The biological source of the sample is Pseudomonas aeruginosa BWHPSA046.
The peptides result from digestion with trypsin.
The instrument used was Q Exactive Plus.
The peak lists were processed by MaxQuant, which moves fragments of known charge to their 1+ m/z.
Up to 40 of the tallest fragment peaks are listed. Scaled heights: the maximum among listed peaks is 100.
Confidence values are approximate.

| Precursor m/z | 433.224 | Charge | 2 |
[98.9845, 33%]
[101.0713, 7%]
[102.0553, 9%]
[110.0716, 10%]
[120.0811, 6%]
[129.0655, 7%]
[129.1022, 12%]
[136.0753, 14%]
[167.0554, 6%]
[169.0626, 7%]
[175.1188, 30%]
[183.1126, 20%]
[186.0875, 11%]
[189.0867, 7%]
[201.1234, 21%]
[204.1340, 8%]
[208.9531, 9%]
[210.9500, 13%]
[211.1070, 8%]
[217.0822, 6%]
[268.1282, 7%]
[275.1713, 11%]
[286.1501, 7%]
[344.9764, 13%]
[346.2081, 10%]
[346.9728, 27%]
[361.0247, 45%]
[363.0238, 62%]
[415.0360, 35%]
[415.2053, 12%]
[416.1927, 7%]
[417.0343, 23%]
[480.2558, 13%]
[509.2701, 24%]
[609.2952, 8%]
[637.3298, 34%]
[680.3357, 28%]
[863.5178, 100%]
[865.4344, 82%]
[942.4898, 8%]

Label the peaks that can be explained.
204.1340 = y2 +GK, 275.1713 = y3 +A, 346.2081 = y4 +A, 509.2701 = y5 +Y, 637.3298 = y7 +GA, 129.1022 = y1-H2O, 211.1070 = b2-H2O, 268.1282 = b3-H2O, 102.0553 = a1, 201.1234 = a2, 865.4344 = precursor, 136.0753 = imm. Y

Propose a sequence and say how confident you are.
EVGAYAAGK 99%